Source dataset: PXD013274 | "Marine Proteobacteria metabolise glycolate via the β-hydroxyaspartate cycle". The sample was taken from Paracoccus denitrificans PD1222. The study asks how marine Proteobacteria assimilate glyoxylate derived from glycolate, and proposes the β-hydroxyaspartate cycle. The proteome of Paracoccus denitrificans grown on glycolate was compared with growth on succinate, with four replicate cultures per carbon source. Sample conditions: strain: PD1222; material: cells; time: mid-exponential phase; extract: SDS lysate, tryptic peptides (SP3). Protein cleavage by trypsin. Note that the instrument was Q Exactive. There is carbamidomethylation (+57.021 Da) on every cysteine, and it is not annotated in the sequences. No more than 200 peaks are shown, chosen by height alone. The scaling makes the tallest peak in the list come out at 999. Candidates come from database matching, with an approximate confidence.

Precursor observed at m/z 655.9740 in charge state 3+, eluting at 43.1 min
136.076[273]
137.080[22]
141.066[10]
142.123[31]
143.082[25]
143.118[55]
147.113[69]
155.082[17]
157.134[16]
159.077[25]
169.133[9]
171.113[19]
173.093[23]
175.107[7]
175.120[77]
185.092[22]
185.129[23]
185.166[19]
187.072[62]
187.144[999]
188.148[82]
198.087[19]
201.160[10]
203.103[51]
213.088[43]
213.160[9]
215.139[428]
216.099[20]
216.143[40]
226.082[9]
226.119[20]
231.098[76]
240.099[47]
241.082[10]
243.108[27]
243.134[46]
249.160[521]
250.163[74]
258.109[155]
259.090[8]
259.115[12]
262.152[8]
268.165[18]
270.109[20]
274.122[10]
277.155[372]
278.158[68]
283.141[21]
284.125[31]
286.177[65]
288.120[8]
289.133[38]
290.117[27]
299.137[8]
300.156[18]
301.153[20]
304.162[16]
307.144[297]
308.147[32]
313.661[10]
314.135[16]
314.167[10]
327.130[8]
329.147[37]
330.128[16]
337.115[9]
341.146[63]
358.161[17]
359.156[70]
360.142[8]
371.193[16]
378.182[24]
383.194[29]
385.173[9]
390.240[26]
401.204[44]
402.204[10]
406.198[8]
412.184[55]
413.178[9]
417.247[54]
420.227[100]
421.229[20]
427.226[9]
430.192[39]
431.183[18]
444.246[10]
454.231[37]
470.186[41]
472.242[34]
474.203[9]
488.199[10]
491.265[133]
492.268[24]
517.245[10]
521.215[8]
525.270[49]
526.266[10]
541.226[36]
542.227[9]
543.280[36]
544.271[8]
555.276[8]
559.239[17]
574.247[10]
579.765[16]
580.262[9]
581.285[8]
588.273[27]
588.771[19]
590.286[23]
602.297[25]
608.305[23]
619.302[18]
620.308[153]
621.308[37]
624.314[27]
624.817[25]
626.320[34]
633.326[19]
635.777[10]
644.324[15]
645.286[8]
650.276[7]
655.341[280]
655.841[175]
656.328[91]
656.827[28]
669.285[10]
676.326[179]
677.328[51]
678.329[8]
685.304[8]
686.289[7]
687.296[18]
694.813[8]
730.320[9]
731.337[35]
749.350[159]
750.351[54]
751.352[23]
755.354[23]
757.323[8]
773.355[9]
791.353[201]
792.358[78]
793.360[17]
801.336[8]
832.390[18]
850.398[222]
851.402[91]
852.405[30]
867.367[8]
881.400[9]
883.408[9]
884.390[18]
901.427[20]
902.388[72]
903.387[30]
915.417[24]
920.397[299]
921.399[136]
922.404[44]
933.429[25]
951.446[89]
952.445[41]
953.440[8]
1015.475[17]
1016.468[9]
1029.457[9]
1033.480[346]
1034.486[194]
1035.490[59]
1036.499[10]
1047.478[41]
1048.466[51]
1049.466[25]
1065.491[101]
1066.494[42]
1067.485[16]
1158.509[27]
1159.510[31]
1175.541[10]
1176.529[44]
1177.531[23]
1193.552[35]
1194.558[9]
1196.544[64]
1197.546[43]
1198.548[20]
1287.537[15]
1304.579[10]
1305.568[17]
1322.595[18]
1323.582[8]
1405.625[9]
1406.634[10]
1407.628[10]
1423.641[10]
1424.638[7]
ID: TLADAATEQNTTEEALCK, 99%
Modified residues: only the fixed ones; Elemental formula: C79H132N22O34S; Mass error: +0.2 ppm; Bond coverage: 16 of 17; Protein: Uncharacterized protein (Pden_4065, A1B9D7); Position in protein: 114-131; Neutral mass: 1964.900 Da; Stretches of unproven order: T1-L2
Explained peaks: 143.082 is internal-AA; 147.113 is y1; 155.082 is internal-AT-18; 157.134 is internal-LA-28; 159.077 is internal-AD-28; 173.093 is internal-AT; 175.107 is internal-TT-28; 185.092 is internal-TT-18; 185.129 is internal-LA; 187.072 is internal-AD; 187.144 is a2; 188.148 is a2 iso1; 198.087 is internal-NT-18; 203.103 is internal-TT; 213.088 is internal-TE-18; 215.139 is b2; 216.099 is internal-NT; 216.143 is b2 iso1; 231.098 is internal-TE; 240.099 is internal-EQ-18; 243.108 is internal-QN; 258.109 is internal-EQ; 259.115 is internal-EQ iso1; 268.165 is b3-18; 274.122 is internal-LC; 286.177 is b3; 289.133 is y2-18; 290.117 is y2-17; 300.156 is internal-LAD; 307.144 is y2; 308.147 is y2 iso1; 329.147 is internal-ADAA; 330.128 is internal-EEA; 341.146 is internal-TEQ-18; 359.156 is internal-TEQ; 360.142 is internal-TEE; 371.193 is internal-LADA; 383.194 is b4-18; 401.204 is b4; 402.204 is b4 iso1; 420.227 is y3; 421.229 is y3 iso1; 430.192 is internal-ATEQ; 444.246 is a5; 454.231 is b5-18; 472.242 is b5; 474.203 is internal-EALC; 491.265 is y4; 492.268 is y4 iso1; 525.270 is b6-18; 543.280 is b6; 588.273 is y10-18^2; 588.771 is y10-18^2 iso1; 602.297 is y5-18; 620.308 is y5; 621.308 is y5 iso1; 626.320 is b7-18; 644.324 is b7; 731.337 is y6-18; 749.350 is y6; 750.351 is y6 iso1; 751.352 is y6 iso2; 755.354 is b8-18; 832.390 is y7-18; 850.398 is y7; 851.402 is y7 iso1; 852.405 is y7 iso2; 901.427 is b9; 933.429 is y8-18; 951.446 is y8; 952.445 is y8 iso1; 1015.475 is b10; 1047.478 is y9-18; 1048.466 is y9-17; 1049.466 is y9-17 iso1; 1065.491 is y9; 1066.494 is y9 iso1; 1175.541 is y10-18; 1176.529 is y10-17; 1177.531 is y10-17 iso1; 1193.552 is y10; 1194.558 is y10 iso1; 1304.579 is y11-18; 1305.568 is y11-17; 1322.595 is y11; 1405.625 is y12-18; 1406.634 is y12-18 iso1; 1407.628 is y12-18 iso2; 1423.641 is y12; 1424.638 is y12 iso1
Likely also present: IYIEDGSDIER, charge 2, m/z 655.32; its peaks: 175.120 is y1; 277.155 is b2; 304.162 is y2; 390.240 is b3; 417.247 is y3; 619.302 is y5; 676.326 is y6; 791.353 is y7; 920.397 is y8; 1033.480 is y9; 1196.544 is y10